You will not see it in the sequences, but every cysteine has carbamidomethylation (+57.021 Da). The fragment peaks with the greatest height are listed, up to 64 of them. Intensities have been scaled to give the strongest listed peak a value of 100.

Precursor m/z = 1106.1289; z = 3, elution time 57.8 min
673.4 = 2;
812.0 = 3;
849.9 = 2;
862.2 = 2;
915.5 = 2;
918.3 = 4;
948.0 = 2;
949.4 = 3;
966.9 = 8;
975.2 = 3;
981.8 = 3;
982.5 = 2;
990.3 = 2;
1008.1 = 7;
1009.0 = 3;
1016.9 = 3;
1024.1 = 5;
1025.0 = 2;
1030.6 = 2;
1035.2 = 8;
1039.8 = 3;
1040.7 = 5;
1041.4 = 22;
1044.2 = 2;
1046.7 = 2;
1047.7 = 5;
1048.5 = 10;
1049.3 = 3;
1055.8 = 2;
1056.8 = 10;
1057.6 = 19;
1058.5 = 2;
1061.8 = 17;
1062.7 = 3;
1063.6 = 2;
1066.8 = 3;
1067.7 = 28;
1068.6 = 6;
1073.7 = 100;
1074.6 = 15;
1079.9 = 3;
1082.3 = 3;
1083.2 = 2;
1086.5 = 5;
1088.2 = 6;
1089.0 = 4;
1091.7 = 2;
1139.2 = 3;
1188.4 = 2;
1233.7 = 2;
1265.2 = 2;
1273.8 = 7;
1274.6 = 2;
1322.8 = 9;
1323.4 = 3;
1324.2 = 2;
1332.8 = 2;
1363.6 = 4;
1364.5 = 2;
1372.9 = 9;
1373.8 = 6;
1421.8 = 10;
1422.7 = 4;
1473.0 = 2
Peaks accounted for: y14-H3PO4++ (812.0), y16++ (966.9), precursor-H3PO4+++ (1073.7), y18++ (1088.2), y20-H3PO4++ (1139.2), y23++ (1322.8), y11-H2O (1363.6), y11-H2O iso1 (1364.5), y25-H3PO4++ or y24++ (1372.9), y25++ (1421.8)
Putative peptide: GDGGSTPTPGDSLQNPDTAS[+79.9663]EALSEPES[+79.9663]QRR
ID confidence: 20%
Also possible: GDGGSTPTPGDSLQNPDTASEALS[+79.9663]EPES[+79.9663]QRR (confidence 20%); GDGGSTPTPGDSLQNPDTAS[+79.9663]EALS[+79.9663]EPESQRR (confidence 15%); GDGGSTPTPGDSLQNPDT[+79.9663]ASEALSEPES[+79.9663]QRR (confidence 15%)
The fragments leave the site open.
Measured neutral mass: 3315.365 Da

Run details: The sample derives from Mus musculus. Sample details: material: hippocampus; time: 9 months of age; extract: TiO2-enriched phosphopeptides. Digestion enzyme: trypsin. These are CID spectra acquired on LTQ Orbitrap Elite. Fragment m/z values are accurate only to about 0.5.